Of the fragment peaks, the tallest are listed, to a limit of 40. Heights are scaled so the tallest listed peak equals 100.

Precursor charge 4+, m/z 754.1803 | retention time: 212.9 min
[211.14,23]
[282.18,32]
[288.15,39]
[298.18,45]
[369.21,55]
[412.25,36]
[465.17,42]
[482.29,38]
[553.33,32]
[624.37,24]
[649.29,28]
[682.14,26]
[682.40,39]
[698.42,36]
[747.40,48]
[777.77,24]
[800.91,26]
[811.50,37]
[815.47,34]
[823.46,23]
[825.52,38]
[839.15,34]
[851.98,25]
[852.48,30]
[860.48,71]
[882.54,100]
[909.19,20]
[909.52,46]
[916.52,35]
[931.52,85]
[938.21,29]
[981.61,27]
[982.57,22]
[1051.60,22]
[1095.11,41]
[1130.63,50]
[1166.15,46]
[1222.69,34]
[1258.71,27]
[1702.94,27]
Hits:
* TVSPLALAASSAIK[Carboxymethyl]PVTFNYVALTKPAPK: 35%
* anything else: 65%
Measured neutral mass: 3012.692 Da
Fragment ions:
282.18 → int(PLA)
288.15 → b3
298.18 → y3-NH3
369.21 → int(SPLA)
412.25 → y4
624.37 → y6-NH3
682.40 → y26⁴⁺
823.46 → y15²⁺
825.52 → y8
909.52 → y26³⁺
916.52 → y16²⁺
1095.11 → b21²⁺
1130.63 → b22²⁺
1258.71 → y24²⁺

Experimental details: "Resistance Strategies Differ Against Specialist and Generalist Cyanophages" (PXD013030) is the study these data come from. enzyme=trypsin. Data were collected with HCD fragmentation on Q Exactive.